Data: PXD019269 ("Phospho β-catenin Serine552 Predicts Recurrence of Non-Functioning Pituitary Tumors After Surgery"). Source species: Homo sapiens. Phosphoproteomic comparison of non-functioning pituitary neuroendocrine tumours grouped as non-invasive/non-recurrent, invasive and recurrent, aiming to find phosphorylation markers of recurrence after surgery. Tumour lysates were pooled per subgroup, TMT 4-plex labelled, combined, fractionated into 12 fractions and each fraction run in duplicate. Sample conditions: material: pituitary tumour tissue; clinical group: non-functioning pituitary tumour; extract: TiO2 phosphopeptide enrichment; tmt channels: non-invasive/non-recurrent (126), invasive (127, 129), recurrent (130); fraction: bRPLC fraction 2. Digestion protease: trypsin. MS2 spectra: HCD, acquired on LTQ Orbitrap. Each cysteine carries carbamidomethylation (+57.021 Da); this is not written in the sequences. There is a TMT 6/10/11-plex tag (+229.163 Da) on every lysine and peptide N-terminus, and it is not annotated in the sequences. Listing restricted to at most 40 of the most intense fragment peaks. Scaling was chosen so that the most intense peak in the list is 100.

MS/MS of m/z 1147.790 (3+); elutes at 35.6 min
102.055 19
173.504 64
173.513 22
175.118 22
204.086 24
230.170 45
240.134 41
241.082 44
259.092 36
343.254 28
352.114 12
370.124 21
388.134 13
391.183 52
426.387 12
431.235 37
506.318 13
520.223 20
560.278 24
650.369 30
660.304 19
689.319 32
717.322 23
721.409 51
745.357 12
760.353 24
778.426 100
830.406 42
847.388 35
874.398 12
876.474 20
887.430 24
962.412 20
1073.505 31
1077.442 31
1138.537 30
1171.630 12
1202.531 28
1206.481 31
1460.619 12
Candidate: GDEEGLGGEEEEEEEEEEEDDSAEEGGAAR selected as M+1, probability 0.99
Chemical formula: C131[13C]4H203N34[15N]O70
Theoretical neutral mass: 3439.3505 Da
Cleavages seen: 15 of 29
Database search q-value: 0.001
Protein match: Lysine-specific demethylase 2A (KDM2A, Q9Y2K7)
Order not shown by the fragments: G1-E4, G8-E10, G26-A29
Interpreted peaks: {"102.055": "imm E", "175.118": "y1", "230.170": "tag ion", "370.124": "internal-EEE-H2O", "388.134": "internal-EEE", "431.235": "y5", "560.278": "y6", "660.304": "b4", "689.319": "y7", "717.322": "b5", "760.353": "y8", "830.406": "b6", "847.388": "y9", "887.430": "b7", "962.412": "y10", "1077.442": "y11", "1202.531": "b10", "1206.481": "y12", "1460.619": "b12"}